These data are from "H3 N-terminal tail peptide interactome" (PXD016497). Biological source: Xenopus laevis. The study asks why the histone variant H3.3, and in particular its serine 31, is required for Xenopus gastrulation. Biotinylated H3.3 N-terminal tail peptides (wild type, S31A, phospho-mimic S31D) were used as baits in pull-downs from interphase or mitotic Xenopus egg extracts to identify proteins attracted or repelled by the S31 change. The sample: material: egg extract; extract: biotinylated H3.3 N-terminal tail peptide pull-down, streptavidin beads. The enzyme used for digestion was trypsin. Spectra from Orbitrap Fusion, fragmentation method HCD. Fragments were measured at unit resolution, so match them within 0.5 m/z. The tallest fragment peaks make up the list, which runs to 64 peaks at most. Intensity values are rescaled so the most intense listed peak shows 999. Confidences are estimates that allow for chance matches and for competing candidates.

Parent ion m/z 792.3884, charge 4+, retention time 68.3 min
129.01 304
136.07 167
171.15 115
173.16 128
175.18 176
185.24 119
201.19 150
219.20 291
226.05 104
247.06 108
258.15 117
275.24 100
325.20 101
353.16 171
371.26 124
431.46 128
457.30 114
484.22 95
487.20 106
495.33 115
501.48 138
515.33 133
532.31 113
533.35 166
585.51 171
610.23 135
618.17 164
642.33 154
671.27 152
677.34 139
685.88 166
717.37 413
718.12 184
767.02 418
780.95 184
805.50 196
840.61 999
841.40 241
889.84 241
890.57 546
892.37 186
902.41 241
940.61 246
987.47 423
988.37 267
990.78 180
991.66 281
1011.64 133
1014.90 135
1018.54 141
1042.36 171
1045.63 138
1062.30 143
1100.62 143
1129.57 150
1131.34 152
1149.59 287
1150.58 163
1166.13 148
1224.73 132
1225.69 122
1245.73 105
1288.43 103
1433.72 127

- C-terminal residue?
  Arginine (R).

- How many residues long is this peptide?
  29 residues in total.

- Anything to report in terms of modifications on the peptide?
  No, nothing to report.

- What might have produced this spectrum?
  NKENDENSGPTTTVFVGNISEKASDMLIR
Confidence in the match: 99%
Competing matches: none close

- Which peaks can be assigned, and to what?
  y15^2+	840.61
y14^2+	767.02
y13^2+ or y6-NH3	717.37
y10	1149.59
y17^2+	940.61
y7	805.50
y1	175.18
y10 iso1	1150.58
y3^2+	201.19
y28^3+	1018.54
y9-NH3	1045.63
y4-NH3	515.33
y13	1433.72
y4	532.31
y11-NH3	1245.73
b2-NH3	226.05

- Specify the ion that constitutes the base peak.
  The peak at m/z 840.61 belongs to y15^2+, i.e. the last 15 residues (FVGNISEKASDMLIR), charge 2+.

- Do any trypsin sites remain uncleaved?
  2, on the C-terminal side of K2 and K22.